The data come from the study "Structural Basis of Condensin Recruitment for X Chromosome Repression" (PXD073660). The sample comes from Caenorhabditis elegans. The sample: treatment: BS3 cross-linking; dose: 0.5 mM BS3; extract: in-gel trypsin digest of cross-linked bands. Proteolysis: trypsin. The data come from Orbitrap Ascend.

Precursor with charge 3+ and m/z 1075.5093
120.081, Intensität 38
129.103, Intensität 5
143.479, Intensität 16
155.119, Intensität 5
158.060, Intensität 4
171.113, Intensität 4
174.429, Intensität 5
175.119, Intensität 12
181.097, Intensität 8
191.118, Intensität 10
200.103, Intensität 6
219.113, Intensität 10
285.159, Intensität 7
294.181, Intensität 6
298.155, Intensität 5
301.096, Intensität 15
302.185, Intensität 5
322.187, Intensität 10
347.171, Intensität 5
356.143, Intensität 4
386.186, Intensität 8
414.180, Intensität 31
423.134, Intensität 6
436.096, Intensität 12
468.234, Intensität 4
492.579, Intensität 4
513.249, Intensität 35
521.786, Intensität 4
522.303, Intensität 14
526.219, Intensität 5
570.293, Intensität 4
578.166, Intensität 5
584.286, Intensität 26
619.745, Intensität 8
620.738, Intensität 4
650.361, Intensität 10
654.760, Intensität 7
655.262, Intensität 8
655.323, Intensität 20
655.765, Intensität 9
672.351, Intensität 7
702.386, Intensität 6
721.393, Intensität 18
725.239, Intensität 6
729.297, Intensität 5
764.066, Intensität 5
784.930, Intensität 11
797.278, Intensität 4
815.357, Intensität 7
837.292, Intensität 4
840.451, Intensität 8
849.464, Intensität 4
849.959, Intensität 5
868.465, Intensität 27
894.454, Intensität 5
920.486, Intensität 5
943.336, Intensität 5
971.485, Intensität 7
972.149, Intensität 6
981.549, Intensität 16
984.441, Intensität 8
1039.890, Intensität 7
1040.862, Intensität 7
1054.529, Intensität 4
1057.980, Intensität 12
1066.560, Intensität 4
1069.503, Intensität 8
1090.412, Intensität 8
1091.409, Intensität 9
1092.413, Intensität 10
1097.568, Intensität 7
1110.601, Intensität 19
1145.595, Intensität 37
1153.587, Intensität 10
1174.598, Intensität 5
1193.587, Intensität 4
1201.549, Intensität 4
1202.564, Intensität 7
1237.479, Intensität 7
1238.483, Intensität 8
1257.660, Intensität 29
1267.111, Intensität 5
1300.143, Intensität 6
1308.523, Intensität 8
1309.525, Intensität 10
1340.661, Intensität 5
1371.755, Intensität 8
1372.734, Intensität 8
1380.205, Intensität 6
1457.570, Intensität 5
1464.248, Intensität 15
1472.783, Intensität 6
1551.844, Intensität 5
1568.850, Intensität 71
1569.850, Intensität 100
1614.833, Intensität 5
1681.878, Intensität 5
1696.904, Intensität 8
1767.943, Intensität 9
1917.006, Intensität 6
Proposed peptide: [Dimethyl]-C[Carbamidomethyl]NLVAAC[Carbamidomethyl]C[Carbamidomethyl]DFAFAQPTLFELFAQSLFR (confidence 0.90)
Modified residues: dimethylation on the N-terminus, carbamidomethylation on C1, carbamidomethylation on C7 and carbamidomethylation on C8
Monoisotopic mass: 3223.5293 Da
Matched intensity: 40%
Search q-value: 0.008
Species: Caenorhabditis elegans
Residues whose order the peaks leave open: C1-F12, P15-L17, S24-L25
Peak labels: {"1569.850": "y13 M+1", "1568.850": "y13", "120.081": "immonium F", "1257.660": "y10", "868.465": "y7", "1110.601": "y9", "721.393": "y6", "981.549": "y8", "522.303": "y4", "175.119": "y1", "436.096": "internal C[Carbamidomethyl]C[Carbamidomethyl]D", "784.930": "y13^2", "650.361": "y5", "322.187": "y2", "1767.943": "y15", "840.451": "y14-NH3^2", "1696.904": "y14", "1069.503": "precursor-H2O^3", "423.134": "internal C[Carbamidomethyl]DF", "347.171": "internal FAQ"}